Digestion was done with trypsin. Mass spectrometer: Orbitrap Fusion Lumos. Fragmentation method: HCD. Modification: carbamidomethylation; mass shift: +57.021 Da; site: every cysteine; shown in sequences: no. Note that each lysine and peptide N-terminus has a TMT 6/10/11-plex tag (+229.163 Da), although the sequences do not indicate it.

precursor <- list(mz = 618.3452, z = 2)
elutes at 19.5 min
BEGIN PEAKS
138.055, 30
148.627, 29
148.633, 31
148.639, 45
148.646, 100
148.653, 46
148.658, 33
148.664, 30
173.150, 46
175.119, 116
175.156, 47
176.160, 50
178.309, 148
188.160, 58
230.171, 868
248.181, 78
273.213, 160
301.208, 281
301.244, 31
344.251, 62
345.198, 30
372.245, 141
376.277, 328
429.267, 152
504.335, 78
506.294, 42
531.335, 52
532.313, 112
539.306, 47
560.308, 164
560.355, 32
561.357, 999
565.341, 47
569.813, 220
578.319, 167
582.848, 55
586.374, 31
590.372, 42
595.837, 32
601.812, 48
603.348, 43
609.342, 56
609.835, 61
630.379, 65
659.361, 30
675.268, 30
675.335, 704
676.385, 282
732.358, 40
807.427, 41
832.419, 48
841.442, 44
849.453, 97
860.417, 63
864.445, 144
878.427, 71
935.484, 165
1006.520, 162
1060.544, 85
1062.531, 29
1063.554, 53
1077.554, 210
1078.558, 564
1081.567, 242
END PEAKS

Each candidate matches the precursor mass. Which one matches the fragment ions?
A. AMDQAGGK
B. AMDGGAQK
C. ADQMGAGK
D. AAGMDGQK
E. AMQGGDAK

Which one? D, AAGMDGQK. Matches (b and y ions) = 6 for A, 6 for B, 8 for C, 14 for D and 6 for E.

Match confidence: confident
Fragment ions:
376.277,y1
504.335,y2
561.357,y3
676.385,y4
807.427,y5
864.445,y6
935.484,y7
301.208,b1
372.245,b2
429.267,b3
560.308,b4
675.335,b5
732.358,b6
860.417,b7
659.361,y4-17
273.213,a1
344.251,a2
532.313,a4
832.419,a7
609.342,p-18^2+
609.835,p-17^2+
230.171,whole tag